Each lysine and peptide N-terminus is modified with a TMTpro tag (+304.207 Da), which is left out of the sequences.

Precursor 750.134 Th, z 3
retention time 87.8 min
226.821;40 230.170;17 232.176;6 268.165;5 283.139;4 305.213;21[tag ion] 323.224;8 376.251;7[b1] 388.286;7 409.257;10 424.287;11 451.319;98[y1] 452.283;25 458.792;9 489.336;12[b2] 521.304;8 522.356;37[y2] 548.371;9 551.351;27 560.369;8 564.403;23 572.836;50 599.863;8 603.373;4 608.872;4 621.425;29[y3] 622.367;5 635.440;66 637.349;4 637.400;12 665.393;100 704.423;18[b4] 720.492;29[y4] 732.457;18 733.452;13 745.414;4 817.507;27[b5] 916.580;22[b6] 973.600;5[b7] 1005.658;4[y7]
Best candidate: ALTNLVGNGVATIVVAK
Chance of being right: 0.99
Modifications: only the fixed ones | Calculated monoisotopic mass: 2247.3811 Da | Explained intensity: 38% | Bonds covered: 11 of 16 | Precursor neutral mass: 2247.380 Da

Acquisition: Digestion protease: trypsin. Recorded on Orbitrap Fusion Lumos.